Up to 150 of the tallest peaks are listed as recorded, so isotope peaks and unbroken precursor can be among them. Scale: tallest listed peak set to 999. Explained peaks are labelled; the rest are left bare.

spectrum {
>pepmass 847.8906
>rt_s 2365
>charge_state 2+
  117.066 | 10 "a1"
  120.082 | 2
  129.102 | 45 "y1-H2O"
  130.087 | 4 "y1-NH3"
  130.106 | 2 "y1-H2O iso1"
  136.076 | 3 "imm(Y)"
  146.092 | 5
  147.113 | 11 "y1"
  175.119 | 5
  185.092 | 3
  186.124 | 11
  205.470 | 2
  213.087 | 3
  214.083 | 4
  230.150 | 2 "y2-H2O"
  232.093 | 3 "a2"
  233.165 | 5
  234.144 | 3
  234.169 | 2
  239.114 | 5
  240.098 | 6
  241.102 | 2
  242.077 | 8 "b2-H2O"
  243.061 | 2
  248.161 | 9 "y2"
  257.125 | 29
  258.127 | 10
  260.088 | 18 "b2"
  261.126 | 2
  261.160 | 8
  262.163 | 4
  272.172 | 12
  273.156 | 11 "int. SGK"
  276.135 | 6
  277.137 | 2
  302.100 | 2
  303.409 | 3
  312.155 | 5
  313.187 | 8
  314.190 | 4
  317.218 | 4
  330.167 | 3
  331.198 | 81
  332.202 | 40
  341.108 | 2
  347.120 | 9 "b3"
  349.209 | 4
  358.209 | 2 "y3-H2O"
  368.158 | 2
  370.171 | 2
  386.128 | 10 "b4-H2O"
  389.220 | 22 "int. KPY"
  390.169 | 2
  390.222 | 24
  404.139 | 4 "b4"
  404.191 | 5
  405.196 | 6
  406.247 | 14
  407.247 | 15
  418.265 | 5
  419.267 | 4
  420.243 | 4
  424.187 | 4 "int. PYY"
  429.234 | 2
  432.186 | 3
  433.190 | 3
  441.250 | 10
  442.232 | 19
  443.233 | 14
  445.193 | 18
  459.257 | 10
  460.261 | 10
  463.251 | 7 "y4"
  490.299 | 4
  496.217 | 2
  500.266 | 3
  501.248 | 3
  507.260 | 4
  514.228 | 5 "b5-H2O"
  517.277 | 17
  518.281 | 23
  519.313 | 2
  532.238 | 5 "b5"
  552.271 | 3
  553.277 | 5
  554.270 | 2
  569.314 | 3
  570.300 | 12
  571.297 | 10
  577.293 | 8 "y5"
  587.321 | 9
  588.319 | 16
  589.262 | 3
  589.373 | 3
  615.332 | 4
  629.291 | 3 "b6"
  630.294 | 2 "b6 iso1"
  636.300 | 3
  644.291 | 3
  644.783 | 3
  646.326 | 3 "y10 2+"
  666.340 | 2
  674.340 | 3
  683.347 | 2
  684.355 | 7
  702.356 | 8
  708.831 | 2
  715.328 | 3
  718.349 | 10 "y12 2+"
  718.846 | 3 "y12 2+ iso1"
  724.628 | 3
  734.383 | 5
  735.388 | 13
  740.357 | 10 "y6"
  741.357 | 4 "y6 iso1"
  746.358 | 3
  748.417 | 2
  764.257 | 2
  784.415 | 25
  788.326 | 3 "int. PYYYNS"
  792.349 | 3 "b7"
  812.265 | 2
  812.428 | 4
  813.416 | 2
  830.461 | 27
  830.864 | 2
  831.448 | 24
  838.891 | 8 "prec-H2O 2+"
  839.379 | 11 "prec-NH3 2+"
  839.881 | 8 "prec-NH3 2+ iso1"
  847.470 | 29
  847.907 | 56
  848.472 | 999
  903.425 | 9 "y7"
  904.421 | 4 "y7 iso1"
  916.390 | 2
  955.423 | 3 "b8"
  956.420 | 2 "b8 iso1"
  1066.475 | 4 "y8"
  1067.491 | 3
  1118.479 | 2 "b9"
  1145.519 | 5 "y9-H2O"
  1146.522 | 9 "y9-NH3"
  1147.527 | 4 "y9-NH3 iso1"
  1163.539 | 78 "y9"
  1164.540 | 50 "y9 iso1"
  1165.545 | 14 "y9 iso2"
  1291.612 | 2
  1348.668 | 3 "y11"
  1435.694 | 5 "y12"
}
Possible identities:
* [Carbamidomethyl]-SDSGKPYYYNSQTK (70%)
* SD[Carbamidomethyl]SGKPYYYNSQTK (5%)
* something else (25%)
The doubt is over which residue is modified.

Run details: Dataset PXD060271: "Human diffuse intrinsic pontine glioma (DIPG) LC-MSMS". Species: Homo sapiens. Protease: trypsin. Fragmentation was carried out by HCD, with Q Exactive HF as the instrument.